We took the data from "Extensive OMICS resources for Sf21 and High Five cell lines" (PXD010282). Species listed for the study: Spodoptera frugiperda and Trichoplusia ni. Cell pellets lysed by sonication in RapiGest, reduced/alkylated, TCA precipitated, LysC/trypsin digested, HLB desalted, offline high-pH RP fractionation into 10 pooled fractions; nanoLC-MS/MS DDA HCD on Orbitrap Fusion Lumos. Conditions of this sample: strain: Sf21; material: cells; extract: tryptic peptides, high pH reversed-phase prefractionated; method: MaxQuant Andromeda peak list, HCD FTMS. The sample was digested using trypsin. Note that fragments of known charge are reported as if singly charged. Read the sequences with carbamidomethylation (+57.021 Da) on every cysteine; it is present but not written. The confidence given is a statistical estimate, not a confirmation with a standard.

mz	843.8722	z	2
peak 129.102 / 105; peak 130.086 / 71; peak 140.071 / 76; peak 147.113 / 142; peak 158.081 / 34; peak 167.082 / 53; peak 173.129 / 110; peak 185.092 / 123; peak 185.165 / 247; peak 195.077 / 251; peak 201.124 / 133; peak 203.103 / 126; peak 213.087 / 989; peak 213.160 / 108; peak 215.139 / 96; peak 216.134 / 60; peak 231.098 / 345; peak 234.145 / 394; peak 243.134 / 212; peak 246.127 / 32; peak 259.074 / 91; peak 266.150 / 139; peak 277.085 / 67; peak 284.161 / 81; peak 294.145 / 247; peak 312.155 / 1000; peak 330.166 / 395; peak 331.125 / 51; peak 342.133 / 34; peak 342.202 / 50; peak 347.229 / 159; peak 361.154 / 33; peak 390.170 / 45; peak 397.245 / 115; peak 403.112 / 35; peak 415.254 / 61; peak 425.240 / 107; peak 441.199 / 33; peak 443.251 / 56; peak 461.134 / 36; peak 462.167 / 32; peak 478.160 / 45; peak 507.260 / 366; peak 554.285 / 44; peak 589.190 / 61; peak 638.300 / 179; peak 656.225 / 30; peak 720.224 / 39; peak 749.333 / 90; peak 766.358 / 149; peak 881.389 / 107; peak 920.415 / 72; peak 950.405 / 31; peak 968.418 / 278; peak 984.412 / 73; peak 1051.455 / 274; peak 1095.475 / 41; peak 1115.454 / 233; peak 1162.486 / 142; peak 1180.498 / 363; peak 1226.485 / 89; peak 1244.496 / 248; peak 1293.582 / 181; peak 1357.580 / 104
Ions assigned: 147.113 y1; 234.145 y2; 347.229 y3; 507.260 y4; 638.300 y5; 766.358 y6; 881.389 y7; 441.199 y7++; 968.418 y8; 1115.454 y9; 1244.496 y10; 1357.580 y11; 231.098 b2; 330.166 b3; 443.251 b4; 129.102 y1-H2O; 130.086 y1-NH3; 216.134 y2-H2O; 749.333 y6-NH3; 950.405 y8-H2O; 1051.455 y9-CH4SO; 1180.498 y10-CH4SO; 1226.485 y10-H2O; 1293.582 y11-CH4SO; 213.087 b2-H2O; 312.155 b3-H2O; 425.240 b4-H2O; 554.285 b5-H2O; 1162.486 b10-H2O; 203.103 a2; 415.254 a4; 173.129 internal TV-CO; 185.165 internal VI-CO; 201.124 internal TV; 213.160 internal VI; 215.139 internal IE-CO; 243.134 internal IE; 259.074 internal EM[+15.9949]-H2O; 277.085 internal EM[+15.9949]; 331.125 internal SDQ; 342.202 internal VIE; 361.154 internal CLS; 390.170 internal IEM[+15.9949]; 462.167 internal SDQM; 478.160 internal M[+15.9949]SDQ
Call: ETVIEM[+15.9949]SDQMCLSK
Reliability: 0.99
Modifications: oxidation on M6
Precursor error: -0.7 ppm
Bond coverage: 12 of 13
From protein: Translation elongation factor 2 (LOC118265757, A0A9R0CZA2)
Location: 567-580
Organism: Spodoptera frugiperda
Neutral mass: 1685.730 Da